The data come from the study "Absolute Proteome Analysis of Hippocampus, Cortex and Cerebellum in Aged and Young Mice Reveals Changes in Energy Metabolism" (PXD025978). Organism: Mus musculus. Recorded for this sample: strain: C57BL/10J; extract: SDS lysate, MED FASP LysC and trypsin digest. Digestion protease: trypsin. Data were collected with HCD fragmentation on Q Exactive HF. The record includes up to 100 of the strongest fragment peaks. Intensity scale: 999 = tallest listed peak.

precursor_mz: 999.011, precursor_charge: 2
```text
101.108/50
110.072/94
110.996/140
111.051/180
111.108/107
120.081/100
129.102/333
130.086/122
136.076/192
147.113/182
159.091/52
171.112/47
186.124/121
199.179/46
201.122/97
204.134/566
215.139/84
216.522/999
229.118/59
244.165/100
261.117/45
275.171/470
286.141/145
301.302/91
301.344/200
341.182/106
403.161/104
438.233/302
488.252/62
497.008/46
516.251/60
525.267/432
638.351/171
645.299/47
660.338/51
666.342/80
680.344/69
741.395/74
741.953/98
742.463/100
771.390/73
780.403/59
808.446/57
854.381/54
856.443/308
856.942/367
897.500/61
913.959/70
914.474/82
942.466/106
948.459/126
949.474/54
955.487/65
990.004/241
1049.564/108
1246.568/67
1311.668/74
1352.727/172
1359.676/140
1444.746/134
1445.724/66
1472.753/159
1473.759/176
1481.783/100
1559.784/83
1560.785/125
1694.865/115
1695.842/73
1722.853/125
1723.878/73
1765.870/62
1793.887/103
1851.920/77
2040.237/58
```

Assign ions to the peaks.
y1 +K = 147.113; y2 +G = 204.134; y3 +A = 275.171; y4 +Y = 438.233; y5 +S = 525.267; y6 +L = 638.351; y8 +GL = 808.446; y11 +GPS = 1049.564; y13 +FR = 1352.727; y14 +E = 1481.783; y14^2 = 741.395; y16^2 +MV = 856.443; y17^2 +D = 913.959; y18^2 +G = 942.466; b2 +IG = 171.112; b3 +D = 286.141; b5 +MV = 516.251; b6 +E = 645.299; b8 +FR = 948.459; b12 = 1246.568; b13 +L = 1359.676; b13^2 = 680.344; b14 +L = 1472.753; b15 +S = 1559.784; b15^2 = 780.403; b16 +Y = 1722.853; b17 +A = 1793.887; y1-18 = 129.102; y1-17 = 130.086; y2-18 = 186.124; y10-17^2 = 488.252; y16-17 = 1694.865; b15-18^2 = 771.390; parent-18^2 = 990.004; internal-LS = 201.122; internal-VE = 229.118; imm. K = 101.108; imm. F = 120.081; imm. Y = 136.076; y16^2 iso1 = 856.942; b14 iso1 = 1473.759; b15 iso1 = 1560.785

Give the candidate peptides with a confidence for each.
IGDMVEFRGPSGLLSYAGK (99%)

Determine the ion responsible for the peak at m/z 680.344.
The peak at m/z 680.344 comes from b13^2, that is, the first 13 residues (IGDMVEFRGPSGL), charge 2+.

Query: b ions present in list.
b2, b3, b5, b6, b8, b12, b13, b14, b15, b16 and b17.